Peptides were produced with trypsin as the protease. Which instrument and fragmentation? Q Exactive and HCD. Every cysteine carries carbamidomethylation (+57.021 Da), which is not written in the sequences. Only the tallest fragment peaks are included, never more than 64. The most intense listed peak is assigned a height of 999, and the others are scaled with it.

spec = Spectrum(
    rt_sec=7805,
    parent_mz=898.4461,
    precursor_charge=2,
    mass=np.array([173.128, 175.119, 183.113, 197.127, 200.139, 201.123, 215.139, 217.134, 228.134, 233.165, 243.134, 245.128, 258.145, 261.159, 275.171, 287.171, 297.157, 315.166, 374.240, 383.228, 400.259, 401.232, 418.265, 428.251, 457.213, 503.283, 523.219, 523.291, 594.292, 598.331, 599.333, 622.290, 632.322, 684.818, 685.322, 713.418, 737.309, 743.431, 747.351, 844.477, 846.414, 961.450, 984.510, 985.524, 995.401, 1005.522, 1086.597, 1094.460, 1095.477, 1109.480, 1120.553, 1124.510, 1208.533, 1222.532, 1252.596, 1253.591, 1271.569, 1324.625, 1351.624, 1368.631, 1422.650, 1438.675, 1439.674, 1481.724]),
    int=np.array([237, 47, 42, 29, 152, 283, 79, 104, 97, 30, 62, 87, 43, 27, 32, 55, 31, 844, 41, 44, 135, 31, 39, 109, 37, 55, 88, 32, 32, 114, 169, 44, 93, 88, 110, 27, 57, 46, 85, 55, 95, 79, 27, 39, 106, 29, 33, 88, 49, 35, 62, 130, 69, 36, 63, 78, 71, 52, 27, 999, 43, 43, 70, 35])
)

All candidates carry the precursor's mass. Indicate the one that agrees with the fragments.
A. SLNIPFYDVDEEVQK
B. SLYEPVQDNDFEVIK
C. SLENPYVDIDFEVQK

Answer: A

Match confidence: 90%
Assigned peaks: 275.171 [y2], 374.240 [y3], 503.283 [y4], 632.322 [y5], 747.351 [y6], 846.414 [y7], 961.450 [y8], 1124.510 [y9], 1271.569 [y10], 1368.631 [y11], 684.818 [y11++], 1481.724 [y12], 201.123 [b2], 315.166 [b3], 428.251 [b4], 1422.650 [b12], 258.145 [y2-NH3], 183.113 [b2-H2O], 297.157 [b3-H2O], 173.128 [a2], 287.171 [a3], 200.139 [int. LN-CO], 217.134 [int. PF-CO], 228.134 [int. LN], 245.128 [int. PF], 523.219 [int. PFYD], 622.290 [int. PFYDV], 737.309 [int. PFYDVD], 685.322 [y11++ iso1]